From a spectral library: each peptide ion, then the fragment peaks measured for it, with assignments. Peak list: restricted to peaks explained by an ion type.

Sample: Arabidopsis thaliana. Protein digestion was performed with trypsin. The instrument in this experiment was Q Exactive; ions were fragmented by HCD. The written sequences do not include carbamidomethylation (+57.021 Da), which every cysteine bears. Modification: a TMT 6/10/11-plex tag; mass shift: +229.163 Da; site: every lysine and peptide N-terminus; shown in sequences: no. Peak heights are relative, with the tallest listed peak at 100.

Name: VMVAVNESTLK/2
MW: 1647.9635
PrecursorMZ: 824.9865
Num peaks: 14
230.170 100 tag ion
301.242 19 a(1)
329.237 30 b(1)
376.274 56 y(1)
460.278 39 b(2)
559.345 30 b(3)
630.382 40 b(4)
677.437 16 y(4)
729.453 18 b(5)
789.447 15 y(5)-NH3
920.522 19 y(6)
1019.584 13 y(7)
1090.634 29 y(8)
1189.692 14 y(9)
Posterior probability: 99%

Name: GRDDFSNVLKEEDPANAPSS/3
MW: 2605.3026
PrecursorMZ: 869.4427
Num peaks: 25
157.097 5 PS-CO internal
185.092 16 PS internal
193.082 4 y(2)
230.170 10 tag ion
283.140 8 PAN internal
290.134 45 y(3)
337.178 13 b(4)(2+)
354.178 7 PANA internal
361.170 7 y(4)
560.781 5 b(8)(2+)
617.331 7 b(9)(2+)
643.304 8 y(7)
655.341 61 b(4)-H2O
673.342 8 b(4)
795.956 7 b(10)(2+)
860.477 8 b(11)(2+)
863.762 6 prec-NH3(3+)
924.990 9 b(12)(2+)
973.513 6 b(13)-H2O(2+)
973.999 20 b(13)-NH3(2+)
982.509 100 b(13)(2+)
1066.554 10 b(15)(2+)
1115.074 6 b(16)-NH3(2+)
1123.578 35 b(16)(2+)
1159.099 15 b(17)(2+)
Posterior probability: 99%

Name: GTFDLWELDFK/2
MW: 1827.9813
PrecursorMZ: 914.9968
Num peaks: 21
230.170 56 tag ion
287.189 8 b(1)
360.243 7 a(2)
376.275 22 y(1)
388.235 11 b(2)
507.311 8 a(3)
523.343 91 y(2)
535.305 10 b(3)
638.369 23 y(3)
650.334 100 b(4)
751.453 24 y(4)
763.416 30 b(5)
880.494 25 y(5)
905.993 14 prec-H2O(2+)
921.501 11 a(6)
949.489 25 b(6)
1066.571 23 y(6)
1078.540 32 b(7)
1179.659 27 y(7)
1191.622 12 b(8)
1306.648 47 b(9)
Posterior probability: 99%

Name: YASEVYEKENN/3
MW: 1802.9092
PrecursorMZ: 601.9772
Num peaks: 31
133.061 11 y(1)
136.076 53 Imm-Y
230.077 5 y(2)-NH3
230.170 28 tag ion
247.103 5 y(2)
265.118 4 YE-CO internal
293.112 4 YE internal
393.233 8 b(1)
464.270 11 b(2)
487.308 11 EK internal
533.291 8 b(3)-H2O
551.303 14 b(3)
616.349 5 EKE internal
650.371 7 YEK internal
652.351 15 a(4)
662.334 6 b(4)-H2O
680.345 100 b(4)
714.893 16 b(8)(2+)
716.379 10 y(4)-NH3
733.404 16 y(4)
751.418 10 a(5)
779.413 65 b(5)
836.438 5 b(10)(2+)
836.932 7 b(10)(2+)+i
844.435 4 y(5)-H2O
845.422 12 y(5)-NH3
862.445 13 y(5)
942.476 7 b(6)
1008.487 8 y(6)-NH3
1025.510 9 y(6)
1071.518 4 b(7)
Posterior probability: 99%

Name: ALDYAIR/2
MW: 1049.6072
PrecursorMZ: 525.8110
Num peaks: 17
136.075 12 Imm-Y
158.092 12 y(1)-NH3
175.119 72 y(1)
230.170 43 tag ion
271.177 17 y(2)-NH3
273.213 9 a(1)
288.201 6 y(2)
301.207 17 b(1)
414.289 7 b(2)
516.802 6 prec-H2O(2+)
522.303 87 y(4)
529.318 100 b(3)
637.329 7 y(5)
692.381 52 b(4)
735.426 11 a(5)
750.411 10 y(6)
763.417 76 b(5)
Posterior probability: 99%